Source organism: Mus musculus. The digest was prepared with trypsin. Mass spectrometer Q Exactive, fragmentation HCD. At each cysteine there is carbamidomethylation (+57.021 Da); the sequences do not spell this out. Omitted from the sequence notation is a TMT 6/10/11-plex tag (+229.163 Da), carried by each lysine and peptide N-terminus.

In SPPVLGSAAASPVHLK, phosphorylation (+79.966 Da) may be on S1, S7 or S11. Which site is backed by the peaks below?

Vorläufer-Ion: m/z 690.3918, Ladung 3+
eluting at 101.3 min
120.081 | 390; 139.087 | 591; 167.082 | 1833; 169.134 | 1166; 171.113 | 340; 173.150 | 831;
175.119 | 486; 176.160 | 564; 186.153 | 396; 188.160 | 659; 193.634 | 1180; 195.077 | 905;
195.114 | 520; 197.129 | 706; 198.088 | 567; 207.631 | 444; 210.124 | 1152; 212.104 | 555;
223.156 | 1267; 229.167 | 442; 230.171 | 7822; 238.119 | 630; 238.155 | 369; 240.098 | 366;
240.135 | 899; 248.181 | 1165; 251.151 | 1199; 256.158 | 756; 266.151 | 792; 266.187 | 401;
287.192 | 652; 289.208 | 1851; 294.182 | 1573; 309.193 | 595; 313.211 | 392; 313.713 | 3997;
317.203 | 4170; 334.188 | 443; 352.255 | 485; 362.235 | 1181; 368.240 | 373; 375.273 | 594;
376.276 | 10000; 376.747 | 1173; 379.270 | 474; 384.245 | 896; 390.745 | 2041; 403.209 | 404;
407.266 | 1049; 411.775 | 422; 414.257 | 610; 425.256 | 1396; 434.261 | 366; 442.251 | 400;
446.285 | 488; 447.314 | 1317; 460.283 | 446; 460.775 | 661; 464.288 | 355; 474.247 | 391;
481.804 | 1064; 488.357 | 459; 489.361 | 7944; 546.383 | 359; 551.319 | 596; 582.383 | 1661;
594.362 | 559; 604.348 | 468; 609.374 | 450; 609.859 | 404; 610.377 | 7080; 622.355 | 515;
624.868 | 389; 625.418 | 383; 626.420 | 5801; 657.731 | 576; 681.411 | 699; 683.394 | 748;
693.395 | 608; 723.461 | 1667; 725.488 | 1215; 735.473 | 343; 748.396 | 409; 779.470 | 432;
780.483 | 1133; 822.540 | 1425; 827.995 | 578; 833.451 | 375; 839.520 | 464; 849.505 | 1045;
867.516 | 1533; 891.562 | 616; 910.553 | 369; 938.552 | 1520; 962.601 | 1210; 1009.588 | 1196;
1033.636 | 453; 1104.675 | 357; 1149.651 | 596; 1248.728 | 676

Placement on S11 fits b7 at 867.516, b8 at 938.552 and b9 at 1009.588; placement on S7 does not. It is S11, and not S1, that fits b1 at 317.203, b4 at 610.377 and b5 at 723.461. S11 is the modified position, so the peptide reads SPPVLGSAAAS[Phospho]PVHLK.

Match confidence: 0.99
Assignments: 376.276 [y1], 489.361 [y2], 230.171 [cleaved tag], 610.377 [b4], 626.420 [y3], 317.203 [b1], 313.713 [y3^2], 289.208 [a1], 723.461 [b5], 582.383 [a4], 294.182 [internal PPV], 867.516 [b7], 938.552 [b8], 822.540 [y5], 223.156 [internal HL-CO], 725.488 [y4], 962.601 [y7-H3PO4], 251.151 [internal HL], 1009.588 [b9], 169.134 [internal PV-CO], 780.483 [b6], 481.804 [y7-H3PO4^2], 407.266 [internal PPVL], 849.505 [b7-H2O], 197.129 [internal PV], 681.411 [y12-H3PO4^2], 1248.728 [y11-H3PO4], 891.562 [y6-H3PO4], 414.257 [b2], 551.319 [internal PPVLGS], 1149.651 [b11-H3PO4], 827.995 [y15-H3PO4^2], 657.731 [precursor-H3PO4^3], 195.114 [internal PP], 446.285 [y6-H3PO4^2], 839.520 [a7], 1033.636 [y8-H3PO4], 334.188 [internal PVH], 779.470 [y14-H3PO4^2], 411.775 [y5^2], 624.868 [y11-H3PO4^2], 910.553 [a8], 1104.675 [y9-H3PO4], 464.288 [internal PPVLG], 171.113 [internal LG]